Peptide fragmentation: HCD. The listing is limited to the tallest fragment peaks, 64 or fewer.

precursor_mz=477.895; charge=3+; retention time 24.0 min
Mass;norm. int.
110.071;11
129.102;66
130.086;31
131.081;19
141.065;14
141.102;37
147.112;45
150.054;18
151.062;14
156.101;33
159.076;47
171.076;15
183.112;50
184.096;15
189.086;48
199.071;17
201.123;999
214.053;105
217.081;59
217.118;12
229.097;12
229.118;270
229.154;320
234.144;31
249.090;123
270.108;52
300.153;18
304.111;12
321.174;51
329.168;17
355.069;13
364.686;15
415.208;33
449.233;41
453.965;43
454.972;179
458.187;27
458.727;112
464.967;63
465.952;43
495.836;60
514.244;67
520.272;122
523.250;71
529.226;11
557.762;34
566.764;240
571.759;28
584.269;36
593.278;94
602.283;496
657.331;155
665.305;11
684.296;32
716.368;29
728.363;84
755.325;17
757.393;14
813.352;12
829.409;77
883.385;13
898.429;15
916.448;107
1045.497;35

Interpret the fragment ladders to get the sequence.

For precursor m/z 477.895 and charge 3+: neutral mass 1430.663 Da.

y ions, from the C-terminus, starting at water plus a proton (19.018):
y1 147.112: +128.094 = K
y2 234.144: +87.032 = S
y3 321.174: +87.030 = S
y4 449.233: +128.059 = Q
y5 520.272: +71.039 = A
y6 657.331: +137.059 = H
y7 728.363: +71.032 = A
y8 829.409: +101.046 = T
y9 916.448: +87.039 = S
y10 1045.497: +129.049 = E
Final y -> MH+: 386.17 = a gap of unknown composition

The b-ion series, read from the N-terminus, with a start of 1.007 (one proton):
b2 229.118: +228.111 = a gap that may be D + L/I, or E + V, or M + P (this step gives no order)
b3 300.153: +71.035 = A

From b 300.153, y 1045.497 and the neutral mass: 87.03 = S

What the steps support is [228.111 Da]ASESTAHAQSSK; they leave the rest open.

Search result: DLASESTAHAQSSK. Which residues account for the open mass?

The gap of 228.111 is DL, calculated 228.111.
Whole peptide: calculated 1430.664 Da, measured 1430.663.

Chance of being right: 0.99
Identified fragments:
m/z 110.071: imm. H
m/z 129.102: y1-18
m/z 130.086: y1-17
m/z 131.081: AS-28 internal
m/z 141.065: AS-18 internal
m/z 147.112: y1
m/z 159.076: AS internal
m/z 171.076: ST-18 internal
m/z 189.086: ST internal
m/z 199.071: SE-18 internal
m/z 201.123: a2
m/z 217.081: SE internal
m/z 217.118: y2-17
m/z 229.118: b2
m/z 234.144: y2
m/z 300.153: b3
m/z 304.111: SES internal
m/z 321.174: y3
m/z 329.168: y6^2+
m/z 364.686: y7^2+
m/z 415.208: y8^2+
m/z 449.233: y4
m/z 458.727: y9^2+
m/z 514.244: y10-18^2+
m/z 520.272: y5
m/z 523.250: y10^2+
m/z 557.762: y11-18^2+
m/z 566.764: y11^2+
m/z 593.278: y12-18^2+
m/z 602.283: y12^2+
m/z 657.331: y6
m/z 728.363: y7
m/z 829.409: y8
m/z 898.429: y9-18
m/z 916.448: y9
m/z 1045.497: y10